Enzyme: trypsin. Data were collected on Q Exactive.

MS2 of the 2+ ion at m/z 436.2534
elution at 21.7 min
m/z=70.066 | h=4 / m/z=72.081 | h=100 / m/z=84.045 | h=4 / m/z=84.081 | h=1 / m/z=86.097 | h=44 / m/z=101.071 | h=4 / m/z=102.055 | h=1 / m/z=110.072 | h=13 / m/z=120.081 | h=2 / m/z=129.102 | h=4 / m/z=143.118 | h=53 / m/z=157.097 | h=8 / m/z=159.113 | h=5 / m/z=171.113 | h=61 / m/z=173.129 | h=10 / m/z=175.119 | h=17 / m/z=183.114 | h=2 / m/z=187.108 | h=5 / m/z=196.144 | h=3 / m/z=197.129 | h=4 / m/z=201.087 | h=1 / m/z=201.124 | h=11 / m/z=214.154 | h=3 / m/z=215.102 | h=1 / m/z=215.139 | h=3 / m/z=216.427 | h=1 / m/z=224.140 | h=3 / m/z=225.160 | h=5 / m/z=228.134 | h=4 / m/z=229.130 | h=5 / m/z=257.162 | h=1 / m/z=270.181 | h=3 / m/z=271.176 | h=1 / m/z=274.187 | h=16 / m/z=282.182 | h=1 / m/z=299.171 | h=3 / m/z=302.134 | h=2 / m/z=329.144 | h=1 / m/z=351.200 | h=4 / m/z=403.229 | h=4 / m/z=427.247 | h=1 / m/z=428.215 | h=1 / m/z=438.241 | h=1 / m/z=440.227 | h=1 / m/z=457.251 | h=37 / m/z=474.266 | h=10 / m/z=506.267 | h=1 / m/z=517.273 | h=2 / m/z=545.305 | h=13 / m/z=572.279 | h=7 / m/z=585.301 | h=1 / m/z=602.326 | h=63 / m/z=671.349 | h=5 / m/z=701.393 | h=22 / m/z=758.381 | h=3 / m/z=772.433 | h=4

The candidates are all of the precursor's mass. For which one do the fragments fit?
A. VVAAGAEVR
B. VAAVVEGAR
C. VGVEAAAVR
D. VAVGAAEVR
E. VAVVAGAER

The peptide is VAVGAAEVR (D). Counting the matched b and y ions gives 7 for A, 5 for B, 4 for C, 11 for D and 7 for E.

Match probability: 99%
Peak identities:
72.081 imm. V
84.045 imm. E-18
102.055 imm. E
129.102 VG-28 internal
143.118 a2
157.097 VG internal
171.113 b2
175.119 y1
201.087 AE internal
228.134 AVG internal
257.162 y2-17
270.181 b3
274.187 y2
299.171 AVGA internal
329.144 GAAE internal
351.200 y7(2+)
403.229 y3
427.247 precursor-18(2+)
474.266 y4
545.305 y5
585.301 y6-17
602.326 y6
701.393 y7
772.433 y8